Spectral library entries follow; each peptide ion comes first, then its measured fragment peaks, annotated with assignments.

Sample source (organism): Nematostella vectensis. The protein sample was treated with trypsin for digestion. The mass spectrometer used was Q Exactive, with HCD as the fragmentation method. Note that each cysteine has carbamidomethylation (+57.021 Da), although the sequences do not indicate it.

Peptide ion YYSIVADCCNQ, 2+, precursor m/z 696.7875
1263.628, 6%
1150.547, 23%
1049.497, 5%
914.441, 7%
902.427, 7%
787.401, 99%
769.391, 6%
767.243, 4% y6
690.347, 7%
659.307, 5%
622.165, 4%
605.332, 26%
581.184, 4% y4
564.158, 5% y4-NH3
509.242, 9% b4-H2O
502.198, 4%
478.268, 13%
436.096, 7% int. DCC
421.152, 9% y3
414.167, 14% b3
404.126, 8% y3-NH3
397.165, 6%
396.156, 28% b3-H2O
391.235, 8%
353.219, 5%
347.102, 6% int. ADC
345.088, 4%
343.235, 4%
327.204, 7%
327.135, 15% b2
321.070, 6%
300.192, 4% int. SIV
299.140, 26% a2
276.067, 8%
263.140, 5%
261.121, 10% y2
244.094, 7% y2-NH3
242.187, 10%
229.156, 8%
228.135, 10%
224.176, 5%
215.139, 5%
214.192, 4%
201.124, 10%
200.141, 6%
197.165, 9%
185.129, 5%
180.103, 8%
173.129, 6%
159.092, 7%
147.113, 10%
147.077, 11% y1
136.076, 40% imm. Y
133.061, 6%
133.044, 9% imm. C(cam)
130.087, 5%
130.050, 11% y1-NH3
129.103, 100%
120.081, 19%
110.072, 9%
104.053, 5%
102.056, 5%
101.108, 5%
101.072, 6% imm. Q
Estimated probability: 0.99

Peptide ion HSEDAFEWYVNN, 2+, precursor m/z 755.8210
1264.526, 18% b10
1225.639, 9%
1165.459, 27% b9
1126.596, 30%
1030.557, 9%
1002.396, 47% b8
998.548, 11%
997.566, 22%
983.415, 12%
974.389, 9%
905.490, 11%
904.488, 10%
882.527, 72%
820.437, 29%
816.319, 47% b7
721.361, 13%
687.278, 14% b6
587.337, 20%
540.206, 9% b5
530.286, 15%
391.162, 49%
367.235, 12%
346.175, 14% y3
339.239, 10%
329.148, 11% y3-NH3
286.177, 17%
279.135, 73%
268.167, 24%
263.139, 11%
251.107, 9%
250.087, 10%
247.105, 61% y2
244.094, 40%
242.151, 14%
235.144, 11%
235.109, 10%
230.078, 33% y2-NH3
229.119, 9%
229.095, 9% y2-H2O
228.135, 11%
216.099, 10%
215.140, 22%
214.119, 14%
213.052, 13%
211.145, 10%
201.124, 32%
201.087, 12%
197.130, 11%
185.129, 21%
185.093, 10%
183.150, 9%
175.119, 10%
173.129, 25%
159.092, 59% imm. W
157.134, 13%
147.114, 13%
136.076, 100% imm. Y
133.061, 19% y1
133.044, 25%
130.066, 21%
129.103, 38%
120.081, 89% imm. F
119.050, 9%
110.072, 24% imm. H
Estimated probability: 0.99

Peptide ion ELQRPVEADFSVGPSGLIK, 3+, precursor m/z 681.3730
1272.625, 10% b11
1254.609, 16% b11-H2O
1185.587, 10% b10
1058.565, 11%
1038.524, 43% b9
1020.512, 12% b9-H2O
1004.571, 7% y10
990.587, 12%
923.496, 10% b8
857.516, 27% y9
852.458, 11% b7
845.453, 63%
838.374, 12%
834.447, 9% b7-H2O
788.429, 7%
770.483, 26% y8
739.305, 9%
705.405, 11% b6-H2O
672.842, 8%
672.425, 18%
671.411, 100% y7
637.338, 12%
614.390, 34% y6
527.295, 7% b4
519.766, 8% b9++
516.262, 10%
509.287, 11% b4-H2O
497.309, 9%
473.254, 7%
471.242, 7%
435.191, 9%
412.220, 9%
355.198, 8% int. PSGL
334.141, 12% int. ADF
332.126, 10%
307.698, 9% y6++
288.136, 14%
263.103, 7% int. DF
260.198, 10% y2
244.131, 7% int. SVG
243.135, 7% b2
243.110, 13%
242.151, 17% int. LQ
235.106, 18% int. FS
225.124, 7% b2-H2O
220.927, 6%
217.098, 8% int. FS-H2O
215.140, 24% a2
207.114, 11% int. FS-CO
197.129, 13% int. PV
187.145, 7% y3++
187.109, 8% int. SV
185.166, 8%
183.150, 7%
175.120, 7%
171.114, 10% int. GL
169.134, 7% int. PV-CO
166.087, 7%
163.087, 7%
159.114, 14% int. SV-CO
159.092, 15%
155.082, 9% int. GP
147.113, 9% y1
147.077, 7%
Estimated probability: 0.99